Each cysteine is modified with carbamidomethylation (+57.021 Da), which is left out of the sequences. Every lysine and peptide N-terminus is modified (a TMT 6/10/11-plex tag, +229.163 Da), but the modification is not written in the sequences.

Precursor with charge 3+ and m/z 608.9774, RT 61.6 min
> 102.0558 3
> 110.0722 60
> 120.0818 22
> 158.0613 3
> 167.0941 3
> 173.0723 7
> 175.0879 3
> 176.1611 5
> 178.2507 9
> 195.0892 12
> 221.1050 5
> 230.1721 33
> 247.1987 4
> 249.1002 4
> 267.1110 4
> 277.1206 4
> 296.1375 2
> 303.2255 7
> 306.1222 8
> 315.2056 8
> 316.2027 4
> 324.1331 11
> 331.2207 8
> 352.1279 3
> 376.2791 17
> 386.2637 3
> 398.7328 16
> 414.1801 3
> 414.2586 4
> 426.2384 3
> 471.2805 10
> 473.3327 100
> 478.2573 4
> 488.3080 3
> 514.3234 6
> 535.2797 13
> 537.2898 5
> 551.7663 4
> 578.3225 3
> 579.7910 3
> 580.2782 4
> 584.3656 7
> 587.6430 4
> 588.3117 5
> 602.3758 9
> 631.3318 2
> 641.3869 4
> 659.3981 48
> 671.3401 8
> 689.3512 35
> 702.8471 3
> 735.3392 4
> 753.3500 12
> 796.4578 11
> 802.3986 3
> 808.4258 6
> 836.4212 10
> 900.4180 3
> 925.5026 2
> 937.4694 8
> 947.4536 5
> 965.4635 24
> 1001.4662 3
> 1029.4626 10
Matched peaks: 102.06 immonium E, 110.07 immonium H, 120.08 immonium F, 167.09 int. HG-CO, 195.09 int. HG, 230.17 cleaved tag, 249.10 int. EH-H2O, 267.11 int. EH, 277.12 int. FE, 303.23 a1, 306.12 int. EHG-H2O, 324.13 int. EHG, 331.22 b1, 376.28 y1, 398.73 y5²⁺, 414.18 int. FEH, 414.26 b2-CH4SO, 471.28 b3-CH4SO, 473.33 y2, 478.26 b2, 535.28 b3, 584.37 y3-H2O, 587.64 precursor-CH4SO³⁺, 602.38 y3, 641.39 y4-H2O, 659.40 y4, 689.35 b4-CH4SO, 735.34 b4-H2O, 753.35 b4, 796.46 y5, 836.42 b5-CH4SO, 900.42 b5, 925.50 y6, 965.46 b6-CH4SO, 1001.47 a6, 1029.46 b6
Rank 1: TM[Oxidation]GW[Dioxidation]FEHGEPK
Probability: 90%
Mods: oxidation on M2 and dioxidation on W4; Precursor mass error: +10.2 ppm; Explained intensity: 81%; Protein: Uroporphyrinogen decarboxylase (URO-D) domain-containing protein (Dhaf_0721, B8FVZ9); Taxon: Desulfitobacterium hafniense; Observed mass: 1823.910 Da; Residues whose order the peaks leave open: none

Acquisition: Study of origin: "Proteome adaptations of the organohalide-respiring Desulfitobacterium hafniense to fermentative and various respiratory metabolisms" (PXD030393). Sample organism: Desulfitobacterium hafniense DCB-2. Recorded for this sample: strain: DCB-2; material: cells; extract: OFF-Gel peptide fraction; fraction: 05. Proteins were digested with trypsin. Fragmentation by HCD; spectra measured on Orbitrap Fusion Lumos.